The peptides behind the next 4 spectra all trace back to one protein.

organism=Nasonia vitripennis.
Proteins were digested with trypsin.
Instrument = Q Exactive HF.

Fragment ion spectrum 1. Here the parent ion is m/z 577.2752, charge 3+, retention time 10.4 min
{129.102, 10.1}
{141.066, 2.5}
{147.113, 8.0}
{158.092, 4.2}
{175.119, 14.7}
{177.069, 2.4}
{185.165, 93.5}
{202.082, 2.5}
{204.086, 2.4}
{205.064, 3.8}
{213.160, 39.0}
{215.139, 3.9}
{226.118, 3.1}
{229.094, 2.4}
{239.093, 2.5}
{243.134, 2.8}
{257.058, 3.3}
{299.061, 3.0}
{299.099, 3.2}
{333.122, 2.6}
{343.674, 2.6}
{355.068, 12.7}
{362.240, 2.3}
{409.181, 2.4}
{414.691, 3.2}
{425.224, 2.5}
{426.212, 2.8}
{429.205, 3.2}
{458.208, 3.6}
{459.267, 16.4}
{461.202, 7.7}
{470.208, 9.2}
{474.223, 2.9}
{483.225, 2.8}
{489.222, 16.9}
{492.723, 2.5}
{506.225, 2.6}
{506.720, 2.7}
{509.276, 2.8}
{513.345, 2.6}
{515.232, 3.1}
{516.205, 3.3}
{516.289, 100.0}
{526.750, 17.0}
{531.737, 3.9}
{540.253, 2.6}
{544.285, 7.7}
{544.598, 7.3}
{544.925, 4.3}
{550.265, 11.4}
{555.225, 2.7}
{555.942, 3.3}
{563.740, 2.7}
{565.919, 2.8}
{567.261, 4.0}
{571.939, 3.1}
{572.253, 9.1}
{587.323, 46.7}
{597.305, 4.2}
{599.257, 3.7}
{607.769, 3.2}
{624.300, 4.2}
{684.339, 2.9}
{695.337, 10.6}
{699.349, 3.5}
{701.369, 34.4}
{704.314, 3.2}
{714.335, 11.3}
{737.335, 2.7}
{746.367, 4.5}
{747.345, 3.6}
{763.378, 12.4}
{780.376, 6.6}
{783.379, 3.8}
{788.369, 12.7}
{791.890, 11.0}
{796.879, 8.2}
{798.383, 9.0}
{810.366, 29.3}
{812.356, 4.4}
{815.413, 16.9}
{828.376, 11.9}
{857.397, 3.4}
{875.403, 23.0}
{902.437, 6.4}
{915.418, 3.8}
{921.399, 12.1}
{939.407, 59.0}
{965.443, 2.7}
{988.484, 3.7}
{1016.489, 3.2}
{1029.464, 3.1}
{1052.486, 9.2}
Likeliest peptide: M(ox)GQRPQNSNNAGGNLR - confident
Annotation: 175.119 -> y1 +R, 459.267 -> y4 +GNL, 516.289 -> y5 +G, 587.323 -> y6 +A, 701.369 -> y7 +N, 815.413 -> y8 +N, 902.437 -> y9 +S, 1016.489 -> y10 +N, 699.349 -> y13 2+ +RPQ, 763.378 -> y14 2+ +Q, 791.890 -> y15 2+ +G, 205.064 -> b2 +M(ox)G, 333.122 -> b3 +Q, 489.222 -> b4 +R, 714.335 -> b6 +PQ, 828.376 -> b7 +N, 414.691 -> b7 2+, 915.418 -> b8 +S, 458.208 -> b8 2+, 1029.464 -> b9 +N, 515.232 -> b9 2+, 572.253 -> b10 2+ +N, 607.769 -> b11 2+ +A, 158.092 -> y1-NH3, 684.339 -> y7-NH3, 798.383 -> y8-NH3, 783.379 -> y15-NH3 2+, 141.066 -> b2-CH4SO, 425.224 -> b4-CH4SO, 810.366 -> b7-H2O, 506.225 -> b9-H2O 2+, 506.720 -> b9-NH3 2+, 563.740 -> b10-NH3 2+, 599.257 -> b11-NH3 2+, 177.069 -> a2, 555.942 -> precursor-CH4SO 3+, 202.082 -> internal NS, 226.118 -> internal PQ, 229.094 -> internal NN
Further peaks fit a co-eluting peptide: VLEDADM(ox)SKK/2 at m/z 576.28, with 147.113 -> y1, 213.160 -> b2, 362.240 -> y3, 509.276 -> y4, 624.300 -> y5, 695.337 -> y6, 939.407 -> y8, 1052.486 -> y9

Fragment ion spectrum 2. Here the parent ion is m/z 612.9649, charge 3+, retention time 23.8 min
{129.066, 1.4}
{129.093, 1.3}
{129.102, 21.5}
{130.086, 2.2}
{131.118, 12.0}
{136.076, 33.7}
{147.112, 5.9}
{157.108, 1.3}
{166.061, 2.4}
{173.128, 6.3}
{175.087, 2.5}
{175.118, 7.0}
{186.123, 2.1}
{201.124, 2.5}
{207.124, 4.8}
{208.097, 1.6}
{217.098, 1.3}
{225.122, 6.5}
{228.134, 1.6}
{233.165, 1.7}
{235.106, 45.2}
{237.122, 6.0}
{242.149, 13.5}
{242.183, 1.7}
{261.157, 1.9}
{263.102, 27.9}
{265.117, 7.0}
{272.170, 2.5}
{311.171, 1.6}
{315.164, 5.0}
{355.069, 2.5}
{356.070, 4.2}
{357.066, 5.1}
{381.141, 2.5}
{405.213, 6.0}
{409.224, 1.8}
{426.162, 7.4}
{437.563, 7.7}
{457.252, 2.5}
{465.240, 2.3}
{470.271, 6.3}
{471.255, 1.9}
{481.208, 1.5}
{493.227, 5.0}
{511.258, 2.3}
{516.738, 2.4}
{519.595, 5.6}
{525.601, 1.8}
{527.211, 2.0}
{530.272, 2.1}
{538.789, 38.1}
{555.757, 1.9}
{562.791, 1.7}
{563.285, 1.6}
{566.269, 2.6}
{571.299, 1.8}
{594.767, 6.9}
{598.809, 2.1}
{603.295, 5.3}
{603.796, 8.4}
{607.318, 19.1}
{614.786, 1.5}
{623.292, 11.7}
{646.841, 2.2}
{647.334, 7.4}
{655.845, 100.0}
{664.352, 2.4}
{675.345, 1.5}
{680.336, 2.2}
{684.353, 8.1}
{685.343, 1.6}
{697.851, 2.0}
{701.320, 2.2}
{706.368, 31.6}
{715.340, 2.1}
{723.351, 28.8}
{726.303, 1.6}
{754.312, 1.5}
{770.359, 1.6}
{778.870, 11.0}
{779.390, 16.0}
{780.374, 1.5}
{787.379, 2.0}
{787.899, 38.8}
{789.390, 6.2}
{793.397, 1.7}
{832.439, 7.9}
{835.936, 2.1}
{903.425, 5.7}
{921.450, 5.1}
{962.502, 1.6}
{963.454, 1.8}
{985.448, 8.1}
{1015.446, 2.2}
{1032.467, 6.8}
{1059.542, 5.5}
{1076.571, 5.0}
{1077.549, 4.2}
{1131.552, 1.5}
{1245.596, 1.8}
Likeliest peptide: DFYTPHPNVSNRHPR - probable
Annotation: 175.118 -> y1 +R, 272.170 -> y2 +P, 1076.571 -> y9, 538.789 -> y9 2+, 607.318 -> y10 2+ +H, 655.845 -> y11 2+ +P, 706.368 -> y12 2+ +T, 787.899 -> y13 2+ +Y, 525.601 -> y13 3+, 263.102 -> b2 +DF, 426.162 -> b3 +Y, 527.211 -> b4 +T, 157.108 -> y1-H2O, 1059.542 -> y9-NH3, 530.272 -> y9-NH3 2+, 598.809 -> y10-NH3 2+, 646.841 -> y11-H2O 2+, 647.334 -> y11-NH3 2+, 697.851 -> y12-NH3 2+, 779.390 -> y13-NH3 2+, 235.106 -> a2, 237.122 -> internal YT-CO, 265.117 -> internal YT, 311.171 -> internal PNV, 457.252 -> internal VSNR, 136.076 -> immonium Y

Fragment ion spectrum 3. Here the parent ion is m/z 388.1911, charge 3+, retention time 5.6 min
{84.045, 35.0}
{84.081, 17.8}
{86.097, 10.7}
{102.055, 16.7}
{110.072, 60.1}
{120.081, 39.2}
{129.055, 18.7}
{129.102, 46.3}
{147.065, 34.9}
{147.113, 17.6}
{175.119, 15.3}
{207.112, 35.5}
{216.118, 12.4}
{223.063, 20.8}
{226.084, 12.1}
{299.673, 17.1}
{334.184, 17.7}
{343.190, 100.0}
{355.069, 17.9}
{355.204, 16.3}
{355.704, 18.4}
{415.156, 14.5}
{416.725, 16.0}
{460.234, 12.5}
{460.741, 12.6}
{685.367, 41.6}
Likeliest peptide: ENSFSGTHKR - confident
Annotation: 175.119 -> y1 +R, 299.673 -> y5 2+, 685.367 -> y6 +S, 343.190 -> y6 2+, 416.725 -> y7 2+ +F, 460.234 -> y8 2+ +S, 334.184 -> y6-H2O 2+, 226.084 -> b2-H2O, 102.055 -> a1, 84.045 -> immonium E-H2O, 84.081 -> immonium K-NH3, 110.072 -> immonium H, 120.081 -> immonium F

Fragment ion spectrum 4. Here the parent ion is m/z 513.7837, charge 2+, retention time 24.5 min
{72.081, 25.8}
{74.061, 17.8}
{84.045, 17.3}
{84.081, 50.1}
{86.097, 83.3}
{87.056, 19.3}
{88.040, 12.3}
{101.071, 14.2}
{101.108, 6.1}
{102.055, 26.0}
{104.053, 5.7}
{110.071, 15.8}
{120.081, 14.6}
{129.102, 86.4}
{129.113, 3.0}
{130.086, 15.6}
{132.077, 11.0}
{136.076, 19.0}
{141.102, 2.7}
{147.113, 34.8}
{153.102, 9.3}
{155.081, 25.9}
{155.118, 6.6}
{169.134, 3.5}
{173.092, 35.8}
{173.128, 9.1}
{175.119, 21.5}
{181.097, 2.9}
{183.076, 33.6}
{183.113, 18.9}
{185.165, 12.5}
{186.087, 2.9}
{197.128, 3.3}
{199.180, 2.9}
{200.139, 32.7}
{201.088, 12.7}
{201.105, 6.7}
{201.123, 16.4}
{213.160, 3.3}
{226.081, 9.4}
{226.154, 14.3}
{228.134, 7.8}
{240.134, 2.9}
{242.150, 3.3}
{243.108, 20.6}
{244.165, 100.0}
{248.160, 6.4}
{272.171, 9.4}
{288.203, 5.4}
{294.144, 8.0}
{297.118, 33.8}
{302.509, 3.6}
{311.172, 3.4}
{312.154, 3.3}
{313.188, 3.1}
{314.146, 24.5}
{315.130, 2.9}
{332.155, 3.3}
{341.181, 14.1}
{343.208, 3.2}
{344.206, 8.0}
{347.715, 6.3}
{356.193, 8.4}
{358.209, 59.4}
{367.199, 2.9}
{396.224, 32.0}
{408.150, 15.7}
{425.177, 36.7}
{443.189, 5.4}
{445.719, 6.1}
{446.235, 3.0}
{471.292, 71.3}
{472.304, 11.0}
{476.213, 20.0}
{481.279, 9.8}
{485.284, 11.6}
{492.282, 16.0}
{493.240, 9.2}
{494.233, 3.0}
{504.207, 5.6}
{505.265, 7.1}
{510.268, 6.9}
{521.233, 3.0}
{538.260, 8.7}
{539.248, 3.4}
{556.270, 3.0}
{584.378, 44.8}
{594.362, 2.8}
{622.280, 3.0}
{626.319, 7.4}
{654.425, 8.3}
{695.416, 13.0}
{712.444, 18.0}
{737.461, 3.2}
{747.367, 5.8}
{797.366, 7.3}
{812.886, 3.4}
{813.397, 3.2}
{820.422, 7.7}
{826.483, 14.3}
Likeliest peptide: EANQIINPK - confident
Annotation: 147.113 -> y1 +K, 244.165 -> y2 +P, 358.209 -> y3 +N, 471.292 -> y4 +I, 584.378 -> y5 +I, 712.444 -> y6 +Q, 826.483 -> y7 +N, 201.088 -> b2 +EA, 315.130 -> b3 +N, 443.189 -> b4 +Q, 556.270 -> b5 +I, 129.102 -> y1-H2O, 130.086 -> y1-NH3, 226.154 -> y2-H2O, 341.181 -> y3-NH3, 695.416 -> y6-NH3, 183.076 -> b2-H2O, 297.118 -> b3-H2O, 425.177 -> b4-H2O, 538.260 -> b5-H2O, 539.248 -> b5-NH3, 102.055 -> a1, 173.092 -> a2, 505.265 -> precursor-NH3 2+, 186.087 -> internal AN, 200.139 -> internal IN-CO, 228.134 -> internal IN, 242.150 -> internal QI, 243.108 -> internal NQ, 314.146 -> internal ANQ, 356.193 -> internal NQI, 84.045 -> immonium E-H2O, 84.081 -> immonium K-NH3, 86.097 -> immonium L/I, 87.056 -> immonium N, 101.071 -> immonium Q, 101.108 -> immonium K

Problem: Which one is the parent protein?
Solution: RNA helicase (100119520, A0A7M7QJ42).

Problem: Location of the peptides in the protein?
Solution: MGQRPQNSNNAGGNLR (83-98), DFYTPHPNVSNRHPR (113-127), EANQIINPK (520-528), ENSFSGTHKR (555-564).

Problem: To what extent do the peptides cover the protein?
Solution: The protein has 576 residues and they cover 50 of them (9%).